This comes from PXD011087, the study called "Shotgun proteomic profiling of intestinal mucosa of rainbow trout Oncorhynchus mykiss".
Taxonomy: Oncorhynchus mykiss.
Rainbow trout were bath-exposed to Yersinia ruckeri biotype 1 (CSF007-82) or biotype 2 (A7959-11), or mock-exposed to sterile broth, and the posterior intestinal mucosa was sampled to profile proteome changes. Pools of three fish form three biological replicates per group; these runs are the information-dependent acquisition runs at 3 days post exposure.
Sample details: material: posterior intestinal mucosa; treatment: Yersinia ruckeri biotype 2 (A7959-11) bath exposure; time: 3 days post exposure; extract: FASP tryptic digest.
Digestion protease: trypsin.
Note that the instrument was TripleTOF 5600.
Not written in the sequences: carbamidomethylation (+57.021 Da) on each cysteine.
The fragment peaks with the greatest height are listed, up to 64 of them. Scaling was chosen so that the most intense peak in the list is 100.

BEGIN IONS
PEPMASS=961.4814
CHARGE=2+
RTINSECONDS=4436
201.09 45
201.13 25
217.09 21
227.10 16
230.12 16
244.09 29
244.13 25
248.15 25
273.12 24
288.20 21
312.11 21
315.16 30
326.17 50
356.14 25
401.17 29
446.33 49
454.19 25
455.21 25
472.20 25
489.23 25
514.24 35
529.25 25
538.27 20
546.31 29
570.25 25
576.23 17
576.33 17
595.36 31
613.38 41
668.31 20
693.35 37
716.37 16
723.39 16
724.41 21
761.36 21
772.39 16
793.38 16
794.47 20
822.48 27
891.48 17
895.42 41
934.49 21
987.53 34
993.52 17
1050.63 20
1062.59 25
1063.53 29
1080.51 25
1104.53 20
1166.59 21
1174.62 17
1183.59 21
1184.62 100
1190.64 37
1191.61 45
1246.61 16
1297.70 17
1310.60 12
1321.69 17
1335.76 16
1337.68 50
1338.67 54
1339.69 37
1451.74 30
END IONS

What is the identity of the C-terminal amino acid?
It is arginine (R).

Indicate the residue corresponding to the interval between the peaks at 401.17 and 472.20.
Subtraction gives 71.03, which matches the residue mass of alanine (A) (71.04).

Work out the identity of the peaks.
288.20: y2 +LR | 693.35: y5 +FEE | 934.49: y7 +QL | 1190.64: y9 +QQ | 1337.68: y10 +F | 201.09: b2 +EA | 401.17: b4 +EA | 472.20: b5 +A | 312.11: b3-H2O | 454.19: b5-H2O | 1338.67: y10 isotope

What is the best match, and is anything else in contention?
EAEAAIFQQQLFEELR
Chance of being right: 0.99
Competing matches: none

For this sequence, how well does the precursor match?
-5.1 ppm, based on a calculated m/z of 961.4863.

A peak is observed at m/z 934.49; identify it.
Peak m/z 934.49 -> y7: the last 7 residues (QLFEELR), charge 1+.

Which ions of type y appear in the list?
y2, y5, y7, y9 and y10.

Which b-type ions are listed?
b2, b4 and b5.